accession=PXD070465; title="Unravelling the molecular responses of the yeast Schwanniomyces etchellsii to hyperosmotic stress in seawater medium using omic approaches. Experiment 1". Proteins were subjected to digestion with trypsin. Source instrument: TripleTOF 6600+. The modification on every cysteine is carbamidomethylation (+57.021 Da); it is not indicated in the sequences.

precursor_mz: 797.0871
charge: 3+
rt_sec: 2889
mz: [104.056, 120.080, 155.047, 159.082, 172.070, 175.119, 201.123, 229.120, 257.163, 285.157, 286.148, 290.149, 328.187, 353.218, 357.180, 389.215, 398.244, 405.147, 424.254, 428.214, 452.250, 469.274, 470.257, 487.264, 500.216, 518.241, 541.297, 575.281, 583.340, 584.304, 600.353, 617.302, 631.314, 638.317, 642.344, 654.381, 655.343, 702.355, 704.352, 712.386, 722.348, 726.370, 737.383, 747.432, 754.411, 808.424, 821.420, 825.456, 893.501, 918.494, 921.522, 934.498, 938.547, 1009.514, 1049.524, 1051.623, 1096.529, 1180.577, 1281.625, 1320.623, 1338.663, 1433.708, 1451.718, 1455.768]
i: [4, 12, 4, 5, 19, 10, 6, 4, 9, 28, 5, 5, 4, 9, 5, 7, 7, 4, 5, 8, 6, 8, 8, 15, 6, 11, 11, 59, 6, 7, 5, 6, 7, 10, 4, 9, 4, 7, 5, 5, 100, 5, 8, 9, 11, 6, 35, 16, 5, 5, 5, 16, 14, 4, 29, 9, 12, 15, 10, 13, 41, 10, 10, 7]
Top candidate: GNLLADAVAIIGTMDLVFGEVDR - secure
Molecular formula: C105H173N27O34S
Calculated mass: 2388.2359 Da
Bond coverage: 20 of 22
Precursor neutral mass: 2388.239 Da
Order not shown by the fragments: G1-N2, G19-E20
Marked peaks: 120.080 is Imm-F; 155.047 is b2-NH3; 172.070 is b2; 175.119 is y1; 201.123 is int. DL-CO; 229.120 is int. DL; 257.163 is a3; 285.157 is b3; 290.149 is y2; 328.187 is int. DLV; 357.180 is int. ADAV; 389.215 is y3; 398.244 is b4; 405.147 is int. GTMD; 452.250 is b5-NH3; 469.274 is b5; 575.281 is y5; 584.304 is b6; 638.317 is b7-NH3; 655.343 is b7; 722.348 is y6; 726.370 is y13++; 737.383 is b8-NH3; 754.411 is b8; 808.424 is b9-NH3; 821.420 is y7; 825.456 is b9; 921.522 is b10-NH3; 934.498 is y8; 938.547 is b10; 1049.524 is y9; 1051.623 is b11; 1180.577 is y10; 1281.625 is y11; 1320.623 is y12-H2O; 1433.708 is y13-H2O; 1451.718 is y13; 1455.768 is b15